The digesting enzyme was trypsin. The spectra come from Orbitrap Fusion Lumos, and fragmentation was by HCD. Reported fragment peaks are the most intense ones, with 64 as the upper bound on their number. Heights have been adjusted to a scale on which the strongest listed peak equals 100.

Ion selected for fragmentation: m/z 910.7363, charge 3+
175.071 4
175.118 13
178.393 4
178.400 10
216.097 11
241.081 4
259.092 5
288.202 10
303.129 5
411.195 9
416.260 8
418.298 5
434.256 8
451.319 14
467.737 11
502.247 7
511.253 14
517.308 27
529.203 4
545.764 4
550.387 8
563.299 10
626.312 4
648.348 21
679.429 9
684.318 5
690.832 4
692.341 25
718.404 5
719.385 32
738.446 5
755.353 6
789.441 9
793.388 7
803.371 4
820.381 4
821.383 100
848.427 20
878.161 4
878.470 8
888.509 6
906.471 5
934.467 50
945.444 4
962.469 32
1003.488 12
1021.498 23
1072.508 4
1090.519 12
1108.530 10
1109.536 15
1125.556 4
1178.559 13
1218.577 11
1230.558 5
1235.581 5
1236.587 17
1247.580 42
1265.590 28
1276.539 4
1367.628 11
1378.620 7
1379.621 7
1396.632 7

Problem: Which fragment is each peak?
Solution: 175.12 -> y(1) +R, 288.20 -> y(2) +I, 416.26 -> y(3) +Q, 517.31 -> y(4) +T, 648.35 -> y(5) +M, 719.39 -> y(6) +A, 848.43 -> y(7) +E, 962.47 -> y(8) +N, 1109.54 -> y(9) +F, 1276.54 -> y(10) +S(ph), 434.26 -> b(1) +(tmtpro)-E, 563.30 -> b(2) +E, 692.34 -> b(3) +E, 821.38 -> b(4) +E, 934.47 -> b(5) +L, 1021.50 -> b(6) +S, 1108.53 -> b(7) +S, 1236.59 -> b(8) +Q, 1367.63 -> b(9) +M, 945.44 -> y(8)-NH3, 1178.56 -> y(10)-H3PO4, 1265.59 -> y(11)-H3PO4, 1396.63 -> y(12)-H3PO4, 803.37 -> b(4)-H2O, 1003.49 -> b(6)-H2O, 1090.52 -> b(7)-H2O, 1218.58 -> b(8)-H2O, 793.39 -> a(4), 906.47 -> a(5), 175.07 -> SS internal, 216.10 -> SQ internal, 241.08 -> EE-H2O internal, 259.09 -> EE internal, 303.13 -> SSQ internal

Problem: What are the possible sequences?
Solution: (tmtpro)-EEEELSSQMSS(ph)FNEAMTQIR (0.98)

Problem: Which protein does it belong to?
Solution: Kinesin-like protein KIF2C (KIF2C, Q99661), residues 623 to 642.

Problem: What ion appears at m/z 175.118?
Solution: The peak at m/z 175.118 comes from y(1), that is, the last residue (R), charge 1+.

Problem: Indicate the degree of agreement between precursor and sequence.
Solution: Theoretical m/z 910.7368; mass error -0.6 ppm.